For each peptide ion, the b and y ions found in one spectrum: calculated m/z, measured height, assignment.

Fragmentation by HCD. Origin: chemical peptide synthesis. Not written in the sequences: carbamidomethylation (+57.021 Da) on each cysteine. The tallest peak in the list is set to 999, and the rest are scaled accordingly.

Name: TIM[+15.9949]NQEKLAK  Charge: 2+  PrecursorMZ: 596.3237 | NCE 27
1045.53	214 b9
977.51	790 y8
974.50	158 b8
861.41	65 b7
830.47	319 y7
733.32	55 b6
604.28	55 b5
588.37	72 y5
545.80	164 y9++
489.26	999 y8++
487.75	56 b8++
459.33	91 y4
362.17	77 b3
331.23	96 y3
218.15	210 y2
215.14	294 b2
147.11	245 y1

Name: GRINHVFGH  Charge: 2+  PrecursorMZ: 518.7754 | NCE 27
881.47	556 b8
824.45	317 b7
677.38	277 b6
578.32	114 b5
360.17	291 y3
289.66	63 b5++
213.10	290 y2
156.08	999 y1

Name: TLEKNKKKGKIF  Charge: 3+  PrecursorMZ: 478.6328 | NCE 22
634.91	142 b11++
610.38	999 y10++
592.38	103 y5
578.36	80 b10++
545.86	146 y9++
485.81	53 b8++
464.29	133 y4
424.79	49 y7++
421.76	134 b7++
360.74	54 y6++
279.17	35 y2
215.14	184 b2
166.09	78 y1

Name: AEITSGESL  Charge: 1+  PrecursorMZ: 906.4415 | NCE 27
775.35	438 b8
706.36	378 y7
688.31	916 b7
593.28	999 y6
559.27	437 b6
502.25	330 b5
492.23	828 y5
415.22	977 b4
405.20	95 y4
348.18	117 y3
314.17	841 b3
219.13	421 y2
201.09	787 b2
132.10	50 y1

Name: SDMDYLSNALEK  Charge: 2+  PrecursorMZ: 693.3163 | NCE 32
1183.57	107 y10
1052.53	645 y9
937.50	557 y8
774.44	806 y7
661.35	999 y6
574.32	200 y5
460.28	144 y4
449.13	381 b4
389.24	211 y3
334.11	99 b3
276.16	246 y2
203.07	541 b2
147.11	598 y1

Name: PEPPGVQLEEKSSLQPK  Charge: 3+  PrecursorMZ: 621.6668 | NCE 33
1539.84	8 y14
1442.78	7 y13
1286.70	25 y11
1158.64	53 y10
1045.55	71 y9
916.51	78 y8
883.47	6 y16++
818.95	999 y15++
787.47	69 y7
770.42	635 y14++
746.39	8 b14++
721.90	116 y13++
705.36	32 b7
693.39	38 y12++
659.37	205 y6
643.85	40 y11++
579.82	18 y10++
577.30	34 b6
572.34	61 y5
523.28	5 y9++
485.31	19 y4
478.23	9 b5
458.76	55 y8++
394.24	44 y7++
372.22	28 y3
324.16	19 b3
244.17	565 y2
227.10	436 b2
147.11	40 y1

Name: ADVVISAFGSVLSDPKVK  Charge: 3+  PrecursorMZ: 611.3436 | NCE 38
1334.73	59 y13
1247.70	26 y12
1176.66	86 y11
1029.59	249 y10
972.57	92 y9
885.54	107 y8
786.47	286 y7
673.39	184 y6
667.87	7 y13++
624.35	5 y12++
588.83	23 y11++
586.36	60 y5
515.30	14 y10++
498.29	8 b5
471.33	999 y4
393.74	6 y7++
385.21	91 b4
374.28	40 y3
286.14	474 b3
246.18	104 y2
187.07	162 b2
147.11	51 y1

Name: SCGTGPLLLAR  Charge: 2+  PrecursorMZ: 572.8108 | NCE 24
970.50	12 b10
899.47	29 b9
897.55	999 y9
840.53	186 y8
786.38	37 b8
739.48	480 y7
682.46	329 y6
673.30	17 b7
585.41	15 y5
560.21	2 b6
529.29	171 y10++
472.32	86 y4
463.16	84 b5
449.28	23 y9++
420.77	7 y8++
406.14	198 b4
370.24	14 y7++
359.24	201 y3
341.73	13 y6++
305.09	135 b3
248.07	784 b2
246.16	167 y2
175.12	59 y1

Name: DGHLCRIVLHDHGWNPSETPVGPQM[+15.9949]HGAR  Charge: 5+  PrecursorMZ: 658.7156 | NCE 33
1453.71	19 b12
1316.65	87 b11
1201.63	77 b10
1065.53	182 y10
1064.57	105 b9
1062.49	68 b18++
997.97	26 b17++
968.47	78 y9
951.48	85 b8
905.93	634 b15++
869.40	497 y8
852.41	55 b7
848.91	177 b14++
813.39	85 y22+++
812.38	209 y7
797.38	25 y15++
755.87	267 b13++
742.67	37 y20+++
740.35	117 y14++
739.33	33 b6
727.36	165 b12++
715.33	84 y6
691.83	54 y13++
665.65	50 b17+++
658.83	758 b11++
648.31	68 y12++
636.64	104 b16+++
604.29	660 b15+++
601.32	83 b10++
587.27	158 y5
583.79	199 y11++
566.28	182 b14+++
533.27	914 y10++
532.79	71 b9++
504.25	188 b13+++
493.91	117 y14+++
485.24	241 b12+++
484.74	212 y9++
476.25	244 b8++
440.24	315 y4
435.21	999 y8++
426.71	144 b7++
423.20	94 b4
406.70	400 y7++
389.53	35 y11+++
370.17	141 b6++
355.85	226 y10+++
310.11	321 b3
303.18	284 y3
294.14	28 y5++
246.16	52 y2
220.62	67 y4++
212.10	61 b4++
175.12	192 y1
173.06	13 b2

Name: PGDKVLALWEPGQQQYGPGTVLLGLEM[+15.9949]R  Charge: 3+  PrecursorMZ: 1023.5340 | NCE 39
1421.75	102 y13
1391.73	64 b13
1258.68	251 y12
1201.66	132 y11
1109.60	364 b10
1104.61	53 y10
980.56	241 b9
946.54	122 y8
847.47	253 y7
794.48	612 b8
734.39	277 y6
681.39	691 b7
621.30	462 y5
610.36	515 b6
564.28	72 y4
497.27	500 b5
451.20	89 y3
398.20	999 b4
322.15	219 y2
270.11	531 b3
175.12	498 y1
155.08	517 b2

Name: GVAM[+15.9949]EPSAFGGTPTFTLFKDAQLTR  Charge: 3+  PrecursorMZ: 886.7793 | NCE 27
1752.93	28 y16
1537.84	140 y13
1192.67	69 y10
1142.58	121 y21++
1091.62	40 y9
1078.06	999 y20++
1029.54	81 y19++
986.02	99 y18++
978.54	73 y8
950.50	205 y17++
876.97	311 y16++
848.46	115 y15++
831.47	80 y7
819.95	55 y14++
769.42	158 y13++
759.33	35 b8
703.37	91 y6
588.35	153 y5
504.21	277 b5
375.17	194 b4
228.13	245 b3
175.12	72 y1
157.10	91 b2

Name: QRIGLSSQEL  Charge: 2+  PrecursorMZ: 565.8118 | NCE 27
1002.56	22 y9
999.52	355 b9
870.48	999 b8
846.46	77 y8
742.42	403 b7
733.37	27 y7
676.35	15 y6
655.39	429 b6
568.36	484 b5
563.27	66 y5
500.26	815 b9++
476.24	52 y4
455.27	65 b4
435.74	319 b8++
398.25	108 b3
389.20	70 y3
371.71	67 b7++
328.20	47 b6++
285.17	182 b2
284.68	9 b5++
261.14	190 y2
132.10	281 y1

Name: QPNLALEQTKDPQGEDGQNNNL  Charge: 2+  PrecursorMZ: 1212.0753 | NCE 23
1970.91	83 y18
1899.87	130 y17
1786.78	204 y16
1764.84	65 b16
1657.74	139 y15
1649.81	60 b15
1529.68	201 y14
1463.75	91 b13
1428.64	265 y13
1300.54	271 y12
1238.64	323 b11
1185.51	999 y11
1148.05	76 y21++
1146.53	155 b21++
1123.61	104 b10
1099.52	46 y20++
1089.51	125 b20++
1032.49	120 b19++
995.52	68 b9
985.96	52 y18++
960.40	298 y9
950.44	58 y17++
894.47	67 b8
774.34	232 y7
766.41	142 b7
659.31	217 y6
637.37	141 b6
602.29	44 y5
524.28	134 b5
474.23	225 y4
453.25	52 b4
360.19	80 y3
246.14	47 y2